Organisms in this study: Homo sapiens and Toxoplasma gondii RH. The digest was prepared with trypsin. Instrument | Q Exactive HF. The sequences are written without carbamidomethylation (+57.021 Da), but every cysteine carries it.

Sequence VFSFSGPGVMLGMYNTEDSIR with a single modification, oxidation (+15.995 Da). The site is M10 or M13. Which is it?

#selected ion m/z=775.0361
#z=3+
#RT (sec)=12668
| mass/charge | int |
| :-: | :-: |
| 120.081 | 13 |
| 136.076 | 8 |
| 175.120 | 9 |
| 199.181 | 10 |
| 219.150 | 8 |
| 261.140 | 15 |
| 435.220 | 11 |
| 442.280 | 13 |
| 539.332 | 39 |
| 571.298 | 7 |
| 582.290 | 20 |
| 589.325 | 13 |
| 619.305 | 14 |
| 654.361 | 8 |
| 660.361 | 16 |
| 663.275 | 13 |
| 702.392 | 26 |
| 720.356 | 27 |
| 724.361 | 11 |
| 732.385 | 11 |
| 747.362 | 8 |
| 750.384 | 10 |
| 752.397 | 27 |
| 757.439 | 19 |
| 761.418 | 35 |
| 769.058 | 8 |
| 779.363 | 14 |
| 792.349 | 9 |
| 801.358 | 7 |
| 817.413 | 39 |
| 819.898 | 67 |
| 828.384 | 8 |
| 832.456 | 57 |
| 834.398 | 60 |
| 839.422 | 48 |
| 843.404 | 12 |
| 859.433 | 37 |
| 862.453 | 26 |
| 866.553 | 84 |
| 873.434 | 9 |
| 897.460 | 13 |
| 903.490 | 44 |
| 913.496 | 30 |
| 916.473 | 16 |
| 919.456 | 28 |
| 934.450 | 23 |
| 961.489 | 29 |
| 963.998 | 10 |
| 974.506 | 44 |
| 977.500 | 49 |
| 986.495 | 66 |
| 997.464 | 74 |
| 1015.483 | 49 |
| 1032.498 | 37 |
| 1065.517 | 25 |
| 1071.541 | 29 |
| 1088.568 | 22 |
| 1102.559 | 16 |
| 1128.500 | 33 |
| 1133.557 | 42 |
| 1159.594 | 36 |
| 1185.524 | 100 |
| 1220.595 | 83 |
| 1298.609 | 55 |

The site of modification is M10; the peptide is VFSFSGPGVM[+15.9949]LGMYNTEDSIR. ion(s): y9+ at 1128.500, y10+ at 1185.524 and y11+ at 1298.609 | fits: M10 | does not fit: M13.

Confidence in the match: fairly high
Peaks accounted for:
120.081,imm. F
136.076,imm. Y
175.120,y1+
219.150,a2+
619.305,y5+
720.356,y6+
779.363,b8+
801.358,y14++
834.398,y7+
997.464,y8+
1128.500,y9+
1185.524,y10+
1298.609,y11+